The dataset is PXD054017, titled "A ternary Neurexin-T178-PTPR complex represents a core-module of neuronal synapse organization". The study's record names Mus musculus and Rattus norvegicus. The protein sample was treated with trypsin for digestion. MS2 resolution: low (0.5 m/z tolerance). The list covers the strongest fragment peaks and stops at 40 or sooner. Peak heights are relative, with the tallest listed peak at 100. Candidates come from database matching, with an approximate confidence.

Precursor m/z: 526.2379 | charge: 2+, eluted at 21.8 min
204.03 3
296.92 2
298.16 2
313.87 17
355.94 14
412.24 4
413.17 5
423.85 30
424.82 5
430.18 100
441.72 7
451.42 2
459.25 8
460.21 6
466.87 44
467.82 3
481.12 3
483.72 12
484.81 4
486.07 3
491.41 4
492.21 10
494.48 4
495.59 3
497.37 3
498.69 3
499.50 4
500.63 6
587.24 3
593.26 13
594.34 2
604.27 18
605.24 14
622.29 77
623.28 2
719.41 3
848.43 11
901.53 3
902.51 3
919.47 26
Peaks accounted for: y2 = 204.03, y4 = 430.18, y5 = 593.26, b4 = 459.25, b5 = 622.29, b6 = 719.41, b7 = 848.43, b8 = 919.47, y4-H2O = 412.24, y4-NH3 = 413.17, b5-H2O = 604.27, b8-H2O = 901.53, b5 iso1 = 623.28
Rank 1: QTTQYPEAN, probability 99%
Elemental formula: C44H66N12O18
Error: -0.5 ppm
Explained intensity: 56%
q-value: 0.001
Precursor neutral mass: 1050.461 Da
Order not shown by the fragments: Q1-Q4